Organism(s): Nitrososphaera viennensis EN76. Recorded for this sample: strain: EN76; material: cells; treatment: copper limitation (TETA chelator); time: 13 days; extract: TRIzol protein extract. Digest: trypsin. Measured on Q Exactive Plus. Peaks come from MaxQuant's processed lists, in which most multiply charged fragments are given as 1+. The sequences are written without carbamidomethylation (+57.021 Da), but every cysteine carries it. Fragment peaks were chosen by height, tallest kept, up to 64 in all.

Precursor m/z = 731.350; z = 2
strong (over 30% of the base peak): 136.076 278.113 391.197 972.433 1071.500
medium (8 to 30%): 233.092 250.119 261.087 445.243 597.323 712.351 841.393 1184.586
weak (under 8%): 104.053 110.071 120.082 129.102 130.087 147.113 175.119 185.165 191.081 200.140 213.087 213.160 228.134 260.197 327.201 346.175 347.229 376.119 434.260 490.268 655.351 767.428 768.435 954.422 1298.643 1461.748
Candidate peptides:
1) YNLVMEDYSSLK (99%)
Formula: C65H100N14O22S; Calculated mass: 1460.6857 Da; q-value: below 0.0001; Measured neutral mass: 1460.685 Da
Annotated peaks:
147.113 → y1 +K
260.197 → y2 +L
347.229 → y3 +S
434.260 → y4 +S
597.323 → y5 +Y
712.351 → y6 +D
841.393 → y7 +E
972.433 → y8 +M
1071.500 → y9 +V
1184.586 → y10 +L
278.113 → b2 +YN
391.197 → b3 +L
490.268 → b4 +V
129.102 → y1-H2O
130.087 → y1-NH3
954.422 → y8-H2O
261.087 → b2-NH3
250.119 → a2
185.165 → int(LV-CO)
200.140 → int(NL-CO)
213.160 → int(LV)
228.134 → int(NL)
327.201 → int(NLV)
376.119 → int(MED)
104.053 → immonium M
136.076 → immonium Y